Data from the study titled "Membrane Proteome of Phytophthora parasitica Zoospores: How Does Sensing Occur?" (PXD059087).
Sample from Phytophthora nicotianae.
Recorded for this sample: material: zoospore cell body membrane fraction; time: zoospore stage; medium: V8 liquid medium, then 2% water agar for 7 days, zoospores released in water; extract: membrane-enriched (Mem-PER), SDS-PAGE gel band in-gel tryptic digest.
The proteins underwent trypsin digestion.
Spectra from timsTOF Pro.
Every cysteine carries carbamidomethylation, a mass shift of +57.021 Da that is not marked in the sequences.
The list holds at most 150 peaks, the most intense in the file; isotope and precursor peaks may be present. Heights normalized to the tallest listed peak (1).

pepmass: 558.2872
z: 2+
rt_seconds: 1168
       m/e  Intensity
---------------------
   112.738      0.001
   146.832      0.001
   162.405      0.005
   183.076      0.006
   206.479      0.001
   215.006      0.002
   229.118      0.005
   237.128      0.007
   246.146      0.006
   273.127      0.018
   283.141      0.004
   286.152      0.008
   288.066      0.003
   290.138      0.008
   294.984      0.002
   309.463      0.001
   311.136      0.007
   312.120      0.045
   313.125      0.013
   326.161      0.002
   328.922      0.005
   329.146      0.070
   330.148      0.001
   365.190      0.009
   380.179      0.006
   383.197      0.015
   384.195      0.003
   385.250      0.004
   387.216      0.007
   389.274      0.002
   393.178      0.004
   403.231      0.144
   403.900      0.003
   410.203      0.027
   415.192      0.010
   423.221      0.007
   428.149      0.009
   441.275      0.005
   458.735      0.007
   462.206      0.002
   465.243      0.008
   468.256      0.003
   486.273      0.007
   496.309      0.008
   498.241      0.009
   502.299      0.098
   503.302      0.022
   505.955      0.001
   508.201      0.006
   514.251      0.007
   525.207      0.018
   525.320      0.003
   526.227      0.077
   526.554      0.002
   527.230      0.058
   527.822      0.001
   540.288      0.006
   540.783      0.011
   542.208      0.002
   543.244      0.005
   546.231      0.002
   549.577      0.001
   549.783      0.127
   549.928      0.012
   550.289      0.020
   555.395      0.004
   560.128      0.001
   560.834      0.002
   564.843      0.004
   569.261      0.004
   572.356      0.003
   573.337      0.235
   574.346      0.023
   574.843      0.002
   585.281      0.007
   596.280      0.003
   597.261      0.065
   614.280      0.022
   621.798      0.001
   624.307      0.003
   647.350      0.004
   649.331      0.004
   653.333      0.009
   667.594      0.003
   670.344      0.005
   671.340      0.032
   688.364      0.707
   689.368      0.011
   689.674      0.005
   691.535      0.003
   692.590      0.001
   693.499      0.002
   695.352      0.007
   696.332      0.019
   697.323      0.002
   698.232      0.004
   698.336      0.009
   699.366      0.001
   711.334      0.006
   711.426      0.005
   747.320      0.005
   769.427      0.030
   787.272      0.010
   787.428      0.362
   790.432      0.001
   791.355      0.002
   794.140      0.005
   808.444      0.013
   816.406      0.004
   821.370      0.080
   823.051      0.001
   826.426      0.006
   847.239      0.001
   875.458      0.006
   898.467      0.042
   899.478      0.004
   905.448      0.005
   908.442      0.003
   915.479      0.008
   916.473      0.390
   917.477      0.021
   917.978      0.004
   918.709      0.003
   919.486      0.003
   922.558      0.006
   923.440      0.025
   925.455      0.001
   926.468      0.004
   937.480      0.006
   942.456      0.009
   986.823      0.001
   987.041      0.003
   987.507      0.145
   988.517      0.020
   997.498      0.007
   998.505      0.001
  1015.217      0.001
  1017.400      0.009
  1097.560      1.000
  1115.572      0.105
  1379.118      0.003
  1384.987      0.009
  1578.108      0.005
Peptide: QAEVDAVLDR (confident, 99%)
Elemental formula: C46H78N14O18; Monoisotopic mass: 1114.5619 Da; Precursor mass error: -1.8 ppm; Bonds covered: 8 of 9; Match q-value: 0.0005; Measured neutral mass: 1114.560 Da
Matched peaks: 183.076 (b2-NH3); 229.118 (int EV); 311.136 (b3-H2O); 312.120 (b3-NH3); 313.125 (b3-NH3 iso1); 329.146 (b3); 330.148 (b3 iso1); 403.231 (y3); 410.203 (b4-H2O); 502.299 (y4); 503.302 (y4 iso1); 543.244 (b5); 573.337 (y5); 614.280 (b6); 671.340 (y6-NH3); 688.364 (y6); 689.368 (y6 iso1); 769.427 (y7-H2O); 787.428 (y7); 826.426 (b8); 898.467 (y8-H2O); 899.478 (y8-H2O iso1); 916.473 (y8); 917.477 (y8 iso1); 923.440 (b9-H2O); 987.507 (y9); 988.517 (y9 iso1); 1115.572 (parent)